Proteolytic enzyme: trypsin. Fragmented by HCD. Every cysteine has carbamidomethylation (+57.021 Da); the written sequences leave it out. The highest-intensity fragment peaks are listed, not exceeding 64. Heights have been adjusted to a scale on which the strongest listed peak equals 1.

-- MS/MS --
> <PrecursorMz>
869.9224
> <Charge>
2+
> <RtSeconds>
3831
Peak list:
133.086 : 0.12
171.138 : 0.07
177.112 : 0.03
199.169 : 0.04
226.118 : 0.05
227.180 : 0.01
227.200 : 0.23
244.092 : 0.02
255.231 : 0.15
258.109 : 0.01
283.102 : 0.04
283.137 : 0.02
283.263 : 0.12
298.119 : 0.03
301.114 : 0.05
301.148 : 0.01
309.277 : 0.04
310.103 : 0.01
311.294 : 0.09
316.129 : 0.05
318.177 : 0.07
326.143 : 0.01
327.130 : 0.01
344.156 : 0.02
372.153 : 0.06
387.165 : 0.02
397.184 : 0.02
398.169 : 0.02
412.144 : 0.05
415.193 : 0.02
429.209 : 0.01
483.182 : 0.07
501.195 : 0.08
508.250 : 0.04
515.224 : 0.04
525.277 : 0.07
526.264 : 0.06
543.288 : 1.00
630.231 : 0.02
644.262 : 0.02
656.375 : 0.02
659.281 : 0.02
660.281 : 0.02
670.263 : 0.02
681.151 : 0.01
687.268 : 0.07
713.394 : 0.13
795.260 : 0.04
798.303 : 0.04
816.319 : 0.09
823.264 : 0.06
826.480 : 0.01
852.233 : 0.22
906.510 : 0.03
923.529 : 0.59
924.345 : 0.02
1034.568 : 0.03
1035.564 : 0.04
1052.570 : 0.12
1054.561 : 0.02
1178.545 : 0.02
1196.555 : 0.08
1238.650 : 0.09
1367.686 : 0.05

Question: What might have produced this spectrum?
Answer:
#1 GDAGAEWEPLGIPQGNK, 0.99

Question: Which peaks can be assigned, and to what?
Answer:
318.18: y3
543.29: y5
656.38: y6
713.39: y7
826.48: y8
923.53: y9
1052.57: y10
1238.65: y11
1367.69: y12
244.09: b3
301.11: b4
372.15: b5
501.20: b6
687.27: b7
816.32: b8
1196.56: b12
301.15: y3-NH3
429.21: y4-NH3
526.26: y5-NH3
906.51: y9-NH3
1034.57: y10-H2O
283.10: b4-H2O
483.18: b6-H2O
798.30: b8-H2O
1178.55: b12-H2O
344.16: a5
659.28: a7
226.12: internal-PQ
258.11: internal-GAE
298.12: internal-EW-H2O
316.13: internal-EW
387.17: internal-AEW
397.18: internal-PQGN
1035.56: y10-H2O isotope

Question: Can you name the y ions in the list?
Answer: y3, y5, y6, y7, y8, y9, y10, y11 and y12.

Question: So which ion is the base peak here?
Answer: m/z 543.288 is due to y5, that is, the last 5 residues (PQGNK), charge 1+.

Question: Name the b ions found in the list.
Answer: b3, b4, b5, b6, b7, b8 and b12.